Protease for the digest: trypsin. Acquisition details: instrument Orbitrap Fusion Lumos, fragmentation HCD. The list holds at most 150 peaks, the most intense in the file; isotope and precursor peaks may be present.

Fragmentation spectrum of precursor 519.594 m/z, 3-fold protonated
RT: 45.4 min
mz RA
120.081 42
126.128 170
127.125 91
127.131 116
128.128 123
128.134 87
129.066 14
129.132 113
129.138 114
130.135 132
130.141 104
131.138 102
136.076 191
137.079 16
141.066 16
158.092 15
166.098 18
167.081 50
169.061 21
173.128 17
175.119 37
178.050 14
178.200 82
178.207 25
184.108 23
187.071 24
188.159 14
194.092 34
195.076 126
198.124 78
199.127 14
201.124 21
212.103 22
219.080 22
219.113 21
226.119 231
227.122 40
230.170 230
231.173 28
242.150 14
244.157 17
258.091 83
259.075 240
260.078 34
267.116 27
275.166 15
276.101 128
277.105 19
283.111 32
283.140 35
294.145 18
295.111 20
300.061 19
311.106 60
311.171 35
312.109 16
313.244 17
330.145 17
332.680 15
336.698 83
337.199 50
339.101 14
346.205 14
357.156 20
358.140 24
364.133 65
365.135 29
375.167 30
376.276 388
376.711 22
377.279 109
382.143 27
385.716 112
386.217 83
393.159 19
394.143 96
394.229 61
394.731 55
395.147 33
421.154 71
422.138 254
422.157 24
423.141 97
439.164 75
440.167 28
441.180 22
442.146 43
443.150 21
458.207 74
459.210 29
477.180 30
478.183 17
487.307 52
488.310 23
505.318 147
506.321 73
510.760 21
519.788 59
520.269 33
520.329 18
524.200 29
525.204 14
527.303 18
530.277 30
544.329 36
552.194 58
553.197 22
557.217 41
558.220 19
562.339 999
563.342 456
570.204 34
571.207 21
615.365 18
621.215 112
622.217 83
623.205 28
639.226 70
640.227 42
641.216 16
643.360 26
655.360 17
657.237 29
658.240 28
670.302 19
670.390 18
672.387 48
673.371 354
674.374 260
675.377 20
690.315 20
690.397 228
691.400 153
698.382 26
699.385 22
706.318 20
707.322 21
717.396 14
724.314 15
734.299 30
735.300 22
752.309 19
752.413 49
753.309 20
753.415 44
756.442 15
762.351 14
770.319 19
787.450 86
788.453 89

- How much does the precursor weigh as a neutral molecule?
  With 1.00728 as the proton mass, (m/z − 1.00728) × 3 = 1555.760 Da.

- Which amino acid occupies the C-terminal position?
  K (lysine).

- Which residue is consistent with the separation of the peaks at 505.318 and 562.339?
  The observed gap, 57.021, agrees with the residue mass of glycine (G), 57.021.

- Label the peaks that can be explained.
  reporter 126.128; reporter 127.125; reporter 127.131; reporter 128.128; reporter 128.134; reporter 129.132; reporter 129.138; reporter 130.135; reporter 130.141; reporter 131.138; Imm-Y 136.076; Imm-Y 13C 137.079; GE-H2O internal 169.061; SL-CO internal 173.128; GE internal 187.071; PQ-CO internal 198.124; PQ-CO internal 13C 199.127; SL internal 201.124; b2-CH4SO 212.103; MS internal 219.080; PQ internal 226.119; PQ internal 13C 227.122; intact tag 230.170; intact tag 13C 231.173; y2-H2O++ 244.157; b2-H2O 258.091; b2-NH3 259.075; b2-NH3 13C 260.078; YM-CO internal 267.116; b2 276.101; b2 13C 277.105; M[Oxidation]Y-CO internal 283.111; PQG internal 283.140; YM internal 295.111; M[Oxidation]Y internal 311.106; M[Oxidation]Y internal 13C 312.109; y4-H2O++ 336.698; y4-H2O++ 13C 337.199; YMS-H2O internal 364.133; YMS-H2O internal 13C 365.135; b3-CH4SO 375.167; y1 376.276; y1 13C 377.279; YMS internal 382.143; y5-NH3++ 385.716; y5-NH3++ 13C 386.217; y5++ 394.229; y5++ 13C 394.731; b3-H2O 421.154; b3-NH3 422.138; b3-H2O 13C 422.157; b3-NH3 13C 423.141; b3 439.164; b3 13C 440.167; M[Oxidation]YM internal 442.146; M[Oxidation]YM internal 13C 443.150; y2-H2O 487.307; y2-H2O 13C 488.310; y2 505.318; y2 13C 506.321; y3-H2O 544.329; b4-H2O 552.194; b4-H2O 13C 553.197; y3 562.339; y3 13C 563.342; b4 570.204; b4 13C 571.207; b5-H2O 639.226; b5-H2O 13C 640.227; b5 657.237; y4-H2O 672.387; y4-NH3 673.371; y4-NH3 13C 674.374; y4-NH3 13C2 675.377; y4 690.397; y4 13C 691.400; b6-CH4SO 706.318; b6-H2O 752.309; b6 770.319; y5 787.450; y5 13C 788.453

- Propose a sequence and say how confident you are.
  QM[Oxidation]YMSLPQGEK[TMT6plex], 99%

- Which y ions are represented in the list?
  y1, y2, y3, y4 and y5.